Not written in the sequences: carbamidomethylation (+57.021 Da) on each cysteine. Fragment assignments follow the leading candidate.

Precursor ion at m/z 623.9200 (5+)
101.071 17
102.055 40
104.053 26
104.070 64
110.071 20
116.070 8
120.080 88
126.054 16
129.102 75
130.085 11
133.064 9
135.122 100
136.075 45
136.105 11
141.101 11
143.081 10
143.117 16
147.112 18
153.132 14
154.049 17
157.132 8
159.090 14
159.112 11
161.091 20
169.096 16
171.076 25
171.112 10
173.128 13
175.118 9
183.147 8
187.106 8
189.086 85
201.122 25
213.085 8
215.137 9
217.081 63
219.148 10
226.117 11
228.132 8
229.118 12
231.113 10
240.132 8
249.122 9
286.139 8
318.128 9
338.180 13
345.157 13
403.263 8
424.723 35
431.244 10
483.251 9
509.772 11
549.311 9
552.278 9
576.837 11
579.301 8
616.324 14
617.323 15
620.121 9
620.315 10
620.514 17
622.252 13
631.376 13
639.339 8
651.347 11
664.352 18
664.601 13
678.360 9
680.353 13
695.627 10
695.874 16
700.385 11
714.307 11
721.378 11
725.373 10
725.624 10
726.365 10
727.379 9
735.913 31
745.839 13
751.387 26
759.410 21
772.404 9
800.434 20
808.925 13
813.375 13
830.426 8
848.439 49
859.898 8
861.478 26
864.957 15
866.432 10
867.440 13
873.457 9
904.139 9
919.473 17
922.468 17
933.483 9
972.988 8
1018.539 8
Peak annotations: 147.112 y1 +K, 403.263 y3 +QK, 631.376 y5 +ID, 735.913 y12 2+, 800.434 y13 2+ +E, 864.957 y14 2+ +E, 922.468 y15 2+ +D, 972.988 y16 2+ +T, 772.404 y19 3+ +KEL, 904.139 y23 3+, 217.081 b2 +SE, 318.128 b3 +T, 866.432 b23 3+, 129.102 y1-H2O, 130.085 y1-NH3, 549.311 y9-NH3 2+, 189.086 a2, 620.121 parent-H2O 5+, 620.315 parent-NH3 5+, 101.071 imm Q, 102.055 imm E, 620.514 parent-NH3 5+ isotope
First choice: SETSGPQIKELTDEEAERLQLEIDQKK with an M+1 precursor, 0.90
Modified residues: none
Molecular formula: C131H220N36O51
Calculated mass: 3113.5728 Da
Backbone bonds with an ion: 13 of 26
Protein match: Nuclear migration protein nudC (NUDC, Q9Y266)
Protein positions: 97-123
Measured neutral mass: 3114.564 Da (M+1 peak)
Order not fixed by the main ion series: S1-E2, G5-I8, K9-L11, A16-E22, Q25-K26

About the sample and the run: The biological source of the sample is Homo sapiens. Digestion enzyme: trypsin. Fragmentation by HCD.